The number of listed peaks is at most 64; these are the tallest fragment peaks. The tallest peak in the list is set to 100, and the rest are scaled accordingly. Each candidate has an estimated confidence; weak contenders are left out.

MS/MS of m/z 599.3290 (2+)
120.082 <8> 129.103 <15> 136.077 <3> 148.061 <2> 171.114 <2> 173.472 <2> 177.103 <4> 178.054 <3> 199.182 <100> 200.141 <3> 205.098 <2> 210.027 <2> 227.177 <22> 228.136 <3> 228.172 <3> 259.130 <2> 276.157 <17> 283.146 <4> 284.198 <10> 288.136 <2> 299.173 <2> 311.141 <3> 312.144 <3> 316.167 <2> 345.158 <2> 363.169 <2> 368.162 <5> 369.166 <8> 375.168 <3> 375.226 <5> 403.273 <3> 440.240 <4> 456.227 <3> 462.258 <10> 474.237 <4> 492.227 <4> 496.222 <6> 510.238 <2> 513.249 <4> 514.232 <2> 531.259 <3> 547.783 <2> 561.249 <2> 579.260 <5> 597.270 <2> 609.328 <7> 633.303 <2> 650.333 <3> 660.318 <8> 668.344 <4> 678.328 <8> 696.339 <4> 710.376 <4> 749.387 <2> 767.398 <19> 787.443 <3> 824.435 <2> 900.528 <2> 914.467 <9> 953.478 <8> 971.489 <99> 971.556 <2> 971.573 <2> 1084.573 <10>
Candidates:
1) LIGFGTFSVKE | 99%
PTMs: none; Elemental formula: C57H88N12O16; Theoretical neutral mass: 1196.6441 Da; Precursor error: -0.6 ppm; Intensity explained: 70%; Precursor neutral mass: 1196.643 Da; Cleavage: one end was not made by the enzyme; Stretches of unproven order: none
Matched peaks: 199.182 (a2); 971.489 (y9); 227.177 (b2); 767.398 (y7); 276.157 (y2); 1084.573 (y10); 284.198 (b3); 462.258 (y4); 914.467 (y8); 120.082 (imm F); 953.478 (y9-H2O); 609.328 (y5); 375.226 (y3); 177.103 (internal GF-CO); 710.376 (y6); 228.172 (internal VK); 749.387 (y7-H2O); 363.169 (internal GFGT); 205.098 (internal GF); 148.061 (y1); 171.114 (internal IG); 259.130 (y2-NH3)

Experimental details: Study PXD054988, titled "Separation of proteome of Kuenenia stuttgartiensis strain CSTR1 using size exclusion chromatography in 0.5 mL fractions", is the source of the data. The biological source of the sample is Candidatus Kuenenia stuttgartensis. Digestion of the proteins employed trypsin. How were the spectra acquired? On Orbitrap Fusion, using HCD.